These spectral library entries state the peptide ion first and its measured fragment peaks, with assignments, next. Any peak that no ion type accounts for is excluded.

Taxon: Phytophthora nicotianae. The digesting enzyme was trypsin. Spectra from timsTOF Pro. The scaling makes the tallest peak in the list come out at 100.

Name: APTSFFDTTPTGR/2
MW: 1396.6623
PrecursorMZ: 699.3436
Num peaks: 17
430.2490 2 y4
486.2380 1 b5-H2O
504.2360 2 b5
531.2870 2 y5
632.3360 6 y6
651.3140 2 b6
690.3250 5 prec-H2O++
747.3660 10 y7
766.3370 1 b7
894.4330 14 y8
950.4280 2 b9-H2O
1041.5020 4 y9
1128.5310 6 y10
1229.5660 4 y11
1308.6290 1 y12-H2O
1326.6400 17 y12
1397.6710 100 prec
Reliability: very high